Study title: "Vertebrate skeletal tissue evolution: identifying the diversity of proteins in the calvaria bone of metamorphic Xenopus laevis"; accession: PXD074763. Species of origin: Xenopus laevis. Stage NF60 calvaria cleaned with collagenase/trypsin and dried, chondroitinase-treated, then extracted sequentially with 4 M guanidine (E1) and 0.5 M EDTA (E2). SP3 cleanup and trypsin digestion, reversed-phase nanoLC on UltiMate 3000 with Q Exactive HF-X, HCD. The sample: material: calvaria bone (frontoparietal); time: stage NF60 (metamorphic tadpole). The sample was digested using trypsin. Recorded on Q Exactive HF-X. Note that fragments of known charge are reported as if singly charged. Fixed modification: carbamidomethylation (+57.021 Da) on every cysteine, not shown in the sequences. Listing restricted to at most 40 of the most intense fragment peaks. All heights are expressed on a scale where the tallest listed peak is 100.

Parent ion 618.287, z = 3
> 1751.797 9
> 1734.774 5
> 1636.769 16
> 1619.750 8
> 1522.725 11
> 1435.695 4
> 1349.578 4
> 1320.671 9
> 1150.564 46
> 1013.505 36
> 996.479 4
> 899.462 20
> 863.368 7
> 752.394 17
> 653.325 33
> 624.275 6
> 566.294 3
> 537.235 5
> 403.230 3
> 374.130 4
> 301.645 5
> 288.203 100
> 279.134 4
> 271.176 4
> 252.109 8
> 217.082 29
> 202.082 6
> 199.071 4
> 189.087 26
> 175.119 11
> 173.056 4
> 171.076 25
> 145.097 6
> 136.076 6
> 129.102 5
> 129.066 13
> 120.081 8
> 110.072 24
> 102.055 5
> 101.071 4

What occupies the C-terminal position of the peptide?
Arginine, i.e. R.

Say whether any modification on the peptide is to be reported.
No modification to report.

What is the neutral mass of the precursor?
The m/z less the proton mass (1.00728), all multiplied by 3, is 1851.839 Da.

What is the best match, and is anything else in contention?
{"TDNSDGIHNFVSYDIR": "99%"}

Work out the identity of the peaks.
imm(H): 110.072
imm(F): 120.081
imm(Y): 136.076
DG internal: 173.056
y1: 175.119
a2: 189.087
b2-H2O: 199.071
NS internal: 202.082
b2: 217.082
HN internal: 252.109
y2-NH3: 271.176
y2: 288.203
NSDG internal: 374.130
y3: 403.230
y4: 566.294
y5: 653.325
y6: 752.394
y7: 899.462
y8-NH3: 996.479
y8: 1013.505
y9: 1150.564
y11: 1320.671
y12: 1435.695
y13: 1522.725
y14-NH3: 1619.750
y14: 1636.769
y15-NH3: 1734.774
y15: 1751.797

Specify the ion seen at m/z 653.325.
The peak at m/z 653.325 is assigned to y5, which represents the last 5 residues (SYDIR), charge 1+.

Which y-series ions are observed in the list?
y1, y2, y3, y4, y5, y6, y7, y8, y9, y11, y12, y13, y14 and y15.